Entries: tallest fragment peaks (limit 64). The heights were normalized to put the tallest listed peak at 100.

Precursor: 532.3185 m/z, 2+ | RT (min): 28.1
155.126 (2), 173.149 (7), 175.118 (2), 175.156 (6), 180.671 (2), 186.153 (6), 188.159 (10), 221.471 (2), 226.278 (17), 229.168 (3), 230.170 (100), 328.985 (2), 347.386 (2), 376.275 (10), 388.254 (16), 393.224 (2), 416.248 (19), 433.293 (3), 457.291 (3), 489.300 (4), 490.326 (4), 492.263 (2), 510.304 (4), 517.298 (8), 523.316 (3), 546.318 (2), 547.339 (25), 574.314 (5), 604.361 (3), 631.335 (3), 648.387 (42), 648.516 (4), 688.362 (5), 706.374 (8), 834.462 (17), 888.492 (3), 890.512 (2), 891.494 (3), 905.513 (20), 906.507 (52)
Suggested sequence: [TMT6plex]-MVGGGGK[TMT6plex]
Probability correct: 98%
Competing matches: none close
PTMs: a TMT 6/10/11-plex tag on the N-terminus and a TMT 6/10/11-plex tag on K7
Formula: C40[13C]8H84N10[15N]2O12S
Precursor mass error: -3.5 ppm
Intensity explained: 40%
Cleavages seen: 5 of 6
Protein match: Histone PARylation factor 1 (HPF1, Q9NWY4)
Location: 1-7
Species: Homo sapiens
Observed mass: 1062.622 Da
Fragment annotation: {"cleaved tag": 230.170, "y4": 547.339, "y1": 376.275, "b3": 517.298, "b4": 574.314, "b6": 688.362, "y3": 490.326, "a3": 489.300, "y2": 433.293, "precursor-18^2+": 523.316, "b5": 631.335, "y5": 604.361}

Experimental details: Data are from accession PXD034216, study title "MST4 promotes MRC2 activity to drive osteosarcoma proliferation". Organism(s): Homo sapiens. Sample conditions: strain: SaOS-2; material: osteosarcoma cells; tmt mix: MST4 overexpression and empty vector control, three replicates each. Cleaved with trypsin. Fragmentation was carried out by HCD, with Orbitrap Fusion as the instrument.